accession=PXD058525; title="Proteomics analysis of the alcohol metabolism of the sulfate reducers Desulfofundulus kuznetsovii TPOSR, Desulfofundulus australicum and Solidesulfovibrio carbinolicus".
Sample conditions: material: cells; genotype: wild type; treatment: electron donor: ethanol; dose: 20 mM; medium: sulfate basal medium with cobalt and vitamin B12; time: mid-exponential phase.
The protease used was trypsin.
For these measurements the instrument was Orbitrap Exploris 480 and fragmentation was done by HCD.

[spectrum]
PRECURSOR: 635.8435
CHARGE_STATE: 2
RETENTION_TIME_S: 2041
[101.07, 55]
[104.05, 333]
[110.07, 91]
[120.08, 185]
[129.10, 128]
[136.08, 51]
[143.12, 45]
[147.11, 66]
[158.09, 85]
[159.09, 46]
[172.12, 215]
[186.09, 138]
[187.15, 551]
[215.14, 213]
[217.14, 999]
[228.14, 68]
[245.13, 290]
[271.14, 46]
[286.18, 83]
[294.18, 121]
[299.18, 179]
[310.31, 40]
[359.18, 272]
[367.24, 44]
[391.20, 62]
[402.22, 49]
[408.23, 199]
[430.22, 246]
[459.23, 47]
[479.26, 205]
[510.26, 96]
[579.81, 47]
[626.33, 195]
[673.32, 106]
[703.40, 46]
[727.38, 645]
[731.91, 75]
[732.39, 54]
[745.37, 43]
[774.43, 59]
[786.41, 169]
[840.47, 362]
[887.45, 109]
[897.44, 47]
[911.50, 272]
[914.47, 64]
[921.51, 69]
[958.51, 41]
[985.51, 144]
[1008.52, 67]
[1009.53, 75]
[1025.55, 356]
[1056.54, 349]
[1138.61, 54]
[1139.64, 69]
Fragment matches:
- 101.07: Q immonium
- 120.08: F immonium
- 129.10: y1-H2O
- 136.08: Y immonium
- 147.11: y1
- 187.15: a2
- 215.14: b2
- 271.14: internal AAQ
- 286.18: b3
- 294.18: y2
- 510.26: y4
- 673.32: y5
- 786.41: y6
- 897.44: y7-NH3
- 914.47: y7
- 985.51: y8
- 1056.54: y9
Matches:
#1 TLAAQLYSEFK - very strong, 99%
Modifications: none; Chemical formula: C59H91N13O18; Calculated mass: 1269.6605 Da; Bond coverage: 8 of 10; Protein: UvrABC system protein B (uvrB, A0A4P6HKY5); Protein positions: 66-76; Stretches of unproven order: T1-L2, S8-E9
Further peaks fit a co-eluting peptide: MLNAITFANFK/2 at m/z 635.34, with b2 245.13, b3 359.18, y3 408.23, b4 430.22, y4 479.26, y5 626.33, y6 727.38, y7 840.47, y8 911.50, y9 1025.55